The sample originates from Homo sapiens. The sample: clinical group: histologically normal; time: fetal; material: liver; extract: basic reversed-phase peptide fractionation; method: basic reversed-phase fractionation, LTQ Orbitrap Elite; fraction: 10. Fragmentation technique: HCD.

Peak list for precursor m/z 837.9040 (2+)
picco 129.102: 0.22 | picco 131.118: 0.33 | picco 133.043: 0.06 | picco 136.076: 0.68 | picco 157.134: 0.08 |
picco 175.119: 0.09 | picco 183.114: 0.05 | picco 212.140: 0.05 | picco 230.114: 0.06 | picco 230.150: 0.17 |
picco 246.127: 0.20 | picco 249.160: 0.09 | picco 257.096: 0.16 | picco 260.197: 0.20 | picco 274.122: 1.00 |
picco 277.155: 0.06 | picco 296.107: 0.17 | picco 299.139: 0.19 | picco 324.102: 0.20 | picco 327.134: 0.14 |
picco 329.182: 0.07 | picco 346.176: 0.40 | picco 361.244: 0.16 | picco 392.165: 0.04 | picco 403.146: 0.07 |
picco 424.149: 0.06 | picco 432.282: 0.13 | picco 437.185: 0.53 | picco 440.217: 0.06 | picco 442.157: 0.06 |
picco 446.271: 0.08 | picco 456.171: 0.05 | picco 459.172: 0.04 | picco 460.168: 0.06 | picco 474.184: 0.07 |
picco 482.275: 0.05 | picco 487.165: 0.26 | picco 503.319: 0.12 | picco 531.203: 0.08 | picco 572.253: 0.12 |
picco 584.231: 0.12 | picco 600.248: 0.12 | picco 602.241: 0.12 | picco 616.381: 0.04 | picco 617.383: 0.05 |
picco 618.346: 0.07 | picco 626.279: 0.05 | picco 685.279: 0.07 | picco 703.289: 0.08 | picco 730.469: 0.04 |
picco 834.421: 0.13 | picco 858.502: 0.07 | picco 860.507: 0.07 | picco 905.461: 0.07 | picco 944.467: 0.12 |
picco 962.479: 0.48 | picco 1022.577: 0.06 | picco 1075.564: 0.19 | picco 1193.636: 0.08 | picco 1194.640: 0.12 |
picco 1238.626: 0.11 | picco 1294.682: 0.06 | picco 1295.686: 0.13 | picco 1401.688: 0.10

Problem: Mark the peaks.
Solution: 260.197 [y2] | 361.244 [y3] | 432.282 [y4] | 503.319 [y5] | 618.346 [y6] | 834.421 [y8] | 905.461 [y9] | 962.479 [y10] | 1075.564 [y11] | 1238.626 [y12] | 1401.688 [y13] | 274.122 [b2] | 437.185 [b3] | 600.248 [b4] | 944.467 [y10-H2O] | 246.127 [a2] | 572.253 [a4] | 212.140 [internal TK-H2O] | 230.114 [internal GAT] | 230.150 [internal TK] | 249.160 [internal YI-CO] | 277.155 [internal YI] | 296.107 [internal C(+57.02)Y-CO] | 299.139 [internal YY-CO] | 324.102 [internal C(+57.02)Y] | 327.134 [internal YY] | 403.146 [internal ATDD] | 440.217 [internal YYI] | 487.165 [internal C(+57.02)YY] | 133.043 [Imm-C(cam)] | 136.076 [Imm-Y]

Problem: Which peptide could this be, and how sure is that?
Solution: LC(+57.02)YYIGATDDAATKI - very strong

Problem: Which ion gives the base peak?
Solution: Assignment for m/z 274.122: b2, i.e. the first 2 residues (LC), charge 1+.